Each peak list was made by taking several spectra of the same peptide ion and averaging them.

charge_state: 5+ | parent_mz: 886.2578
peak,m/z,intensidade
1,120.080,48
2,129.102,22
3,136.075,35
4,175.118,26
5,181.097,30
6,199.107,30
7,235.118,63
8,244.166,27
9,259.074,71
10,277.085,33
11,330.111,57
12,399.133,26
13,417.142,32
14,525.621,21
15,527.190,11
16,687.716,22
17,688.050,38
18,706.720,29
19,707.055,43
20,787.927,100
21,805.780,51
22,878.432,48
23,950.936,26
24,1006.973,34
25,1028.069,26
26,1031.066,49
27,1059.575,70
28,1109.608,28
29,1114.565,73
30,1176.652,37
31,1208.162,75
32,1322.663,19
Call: EM(ox)ASQQGETM(ox)SGPLHIGLIPTVGPYLLPHIIPM(ox)LHQTFPK
Confidence: 0.60
Fragment assignments:
787.927: y13++
1208.162: y21++
1114.565: y9+
259.074: b2-H2O+
1059.575: y18++
235.118: internal PH
330.111: b3-H2O+
805.780: y21+++
1031.066: y17++
120.080: imm(F)
707.055: y18+++ 13C
688.050: y17+++ 13C
136.075: imm(Y)
1006.973: b19++
277.085: b2+
417.142: b4-H2O+
199.107: internal PT
181.097: internal PT-H2O
706.720: y18+++
244.166: y2+
687.716: y17+++
129.102: y1-H2O+
525.621: y13+++

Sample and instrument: Species sampled: Escherichia coli. Ion dissociation was performed by HCD.